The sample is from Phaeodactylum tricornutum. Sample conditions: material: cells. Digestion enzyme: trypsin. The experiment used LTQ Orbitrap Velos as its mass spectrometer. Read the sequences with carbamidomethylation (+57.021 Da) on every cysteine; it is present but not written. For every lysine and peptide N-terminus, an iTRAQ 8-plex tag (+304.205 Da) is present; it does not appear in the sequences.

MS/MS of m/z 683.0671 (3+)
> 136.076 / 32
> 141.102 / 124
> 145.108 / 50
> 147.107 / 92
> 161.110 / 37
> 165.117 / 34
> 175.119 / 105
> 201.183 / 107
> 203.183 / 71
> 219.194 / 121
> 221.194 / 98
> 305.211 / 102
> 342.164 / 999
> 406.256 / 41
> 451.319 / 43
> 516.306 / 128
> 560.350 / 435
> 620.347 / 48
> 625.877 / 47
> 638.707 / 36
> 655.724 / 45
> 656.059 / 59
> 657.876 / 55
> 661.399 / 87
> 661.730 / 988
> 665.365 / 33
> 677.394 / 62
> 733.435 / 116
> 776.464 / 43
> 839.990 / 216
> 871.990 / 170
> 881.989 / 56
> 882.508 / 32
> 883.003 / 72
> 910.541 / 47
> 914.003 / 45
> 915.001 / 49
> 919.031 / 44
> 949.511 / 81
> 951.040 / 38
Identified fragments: {"y1": 175.12, "y5": 620.35, "y6": 733.44, "y8": 949.51, "b1": 406.26, "b6++": 657.88, "precursor-CH4SO+++": 661.73, "precursor-NH3+++": 677.39, "cleaved tag": 305.21}
Top candidate: TM(+15.99)LKTDIAFLNR
Estimated probability: 0.90
Modified residues: oxidation on M2; Elemental formula: C77[13C]14H155N23[15N]2O25S; Mass error: +1.8 ppm; Matched intensity: 31%; Bonds covered: 5 of 11; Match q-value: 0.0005; Organism: Phaeodactylum tricornutum; Neutral mass: 2046.179 Da; Stretches of unproven order: M2-K4, T5-D6, A8-N11